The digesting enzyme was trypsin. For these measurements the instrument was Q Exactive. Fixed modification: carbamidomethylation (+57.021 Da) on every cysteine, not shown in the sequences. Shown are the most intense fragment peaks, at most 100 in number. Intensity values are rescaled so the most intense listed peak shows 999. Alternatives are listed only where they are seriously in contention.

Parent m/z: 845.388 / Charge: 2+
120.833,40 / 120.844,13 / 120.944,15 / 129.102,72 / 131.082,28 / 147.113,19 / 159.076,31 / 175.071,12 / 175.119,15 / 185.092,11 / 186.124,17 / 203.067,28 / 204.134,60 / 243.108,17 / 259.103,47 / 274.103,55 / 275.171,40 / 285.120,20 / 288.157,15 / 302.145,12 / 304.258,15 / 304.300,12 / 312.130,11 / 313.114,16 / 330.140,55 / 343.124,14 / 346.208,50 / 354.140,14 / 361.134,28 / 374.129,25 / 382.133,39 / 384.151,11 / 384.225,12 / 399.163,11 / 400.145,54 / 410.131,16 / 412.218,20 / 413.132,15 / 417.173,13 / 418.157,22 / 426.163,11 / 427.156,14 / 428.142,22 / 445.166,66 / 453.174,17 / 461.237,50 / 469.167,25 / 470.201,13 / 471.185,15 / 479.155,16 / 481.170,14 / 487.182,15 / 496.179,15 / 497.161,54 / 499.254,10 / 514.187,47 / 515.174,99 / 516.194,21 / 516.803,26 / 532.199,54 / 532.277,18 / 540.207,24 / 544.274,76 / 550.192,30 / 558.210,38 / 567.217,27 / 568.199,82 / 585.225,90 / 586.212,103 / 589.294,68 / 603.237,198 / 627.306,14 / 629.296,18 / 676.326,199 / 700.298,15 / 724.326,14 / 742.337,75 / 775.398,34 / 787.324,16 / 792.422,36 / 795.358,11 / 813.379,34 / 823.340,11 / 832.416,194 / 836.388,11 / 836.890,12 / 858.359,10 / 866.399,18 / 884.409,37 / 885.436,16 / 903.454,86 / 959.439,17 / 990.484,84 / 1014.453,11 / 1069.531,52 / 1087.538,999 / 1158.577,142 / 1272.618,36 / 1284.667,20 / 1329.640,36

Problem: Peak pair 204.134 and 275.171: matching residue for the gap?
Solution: They sit 71.037 apart, and that matches alanine (A) (residue mass 71.037).

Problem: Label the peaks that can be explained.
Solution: 129.102 y1-H2O; 131.082 a2; 147.113 y1; 159.076 b2; 175.071 int. DS-CO; 185.092 int. PS; 186.124 y2-H2O; 203.067 int. DS; 204.134 y2; 243.108 int. GNA; 259.103 int. SGN; 274.103 b3; 275.171 y3; 330.140 int. SGNA; 343.124 b4-H2O; 346.208 y4; 361.134 b4; 374.129 int. DSGN; 400.145 b5-H2O; 412.218 int. PSAGV; 418.157 b5; 461.237 y5; 499.254 int. PSAGVS; 514.187 b6-H2O; 515.174 b6-NH3; 532.199 b6; 532.277 y6; 544.274 y13^2; 585.225 b7-H2O; 586.212 b7-NH3; 589.294 y7; 603.237 b7; 676.326 y8; 775.398 y9; 787.324 b9; 832.416 y10; 836.388 precursor-H2O^2; 836.890 precursor-H2O^2 13C; 858.359 b10; 885.436 y11-H2O; 903.454 y11; 990.484 y12; 1014.453 b12; 1069.531 y13-H2O; 1087.538 y13; 1158.577 y14; 1272.618 y15; 1329.640 y16

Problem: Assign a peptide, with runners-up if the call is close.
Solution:
* SADSGNAPSAGVSGADAAGK	99%

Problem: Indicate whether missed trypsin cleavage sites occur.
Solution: Count: 0.

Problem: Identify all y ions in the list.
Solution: y1, y2, y3, y4, y5, y6, y7, y8, y9, y10, y11, y12, y13, y14, y15 and y16.

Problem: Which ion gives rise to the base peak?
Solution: m/z 1087.538: y13, the last 13 residues (PSAGVSGADAAGK), charge 1+.